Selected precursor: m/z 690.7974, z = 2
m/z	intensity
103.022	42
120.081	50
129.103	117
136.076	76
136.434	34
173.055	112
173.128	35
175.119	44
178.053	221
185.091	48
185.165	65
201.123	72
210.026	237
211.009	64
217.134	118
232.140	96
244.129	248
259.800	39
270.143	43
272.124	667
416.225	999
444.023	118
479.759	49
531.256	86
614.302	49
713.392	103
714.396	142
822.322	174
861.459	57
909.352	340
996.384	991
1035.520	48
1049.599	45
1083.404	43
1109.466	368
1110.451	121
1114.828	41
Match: DGVISSMC(cam)DPSGR
How sure: very high
Modified residues: carbamidomethylation on C8
Monoisotopic mass: 1379.5809 Da
Error: -0.5 ppm
Intensity explained: 69%
Bonds covered: 9 of 12
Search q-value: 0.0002
Residues the ladder does not order: D1-G2, M7-C8, P10-S11
Fragment assignments:
103.022	42	unknown
120.081	50	unknown
129.103	117	unknown
136.076	76	unknown
136.434	34	unknown
173.055	112	b2
173.128	35	int. IS-CO
175.119	44	y1
178.053	221	unknown
185.091	48	int. PS
185.165	65	unknown
201.123	72	int. IS
210.026	237	unknown
211.009	64	unknown
217.134	118	unknown
232.140	96	y2
244.129	248	a3
259.800	39	unknown
270.143	43	unknown
272.124	667	b3
416.225	999	y4
444.023	118	unknown
479.759	49	unknown
531.256	86	y5
614.302	49	unknown
713.392	103	unknown
714.396	142	unknown
822.322	174	y7
861.459	57	unknown
909.352	340	y8
996.384	991	y9
1035.520	48	unknown
1049.599	45	unknown
1083.404	43	unknown
1109.466	368	y10
1110.451	121	unknown
1114.828	41	unknown

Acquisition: Cleavage enzyme: trypsin. Instrument = Q Exactive; fragmentation = HCD.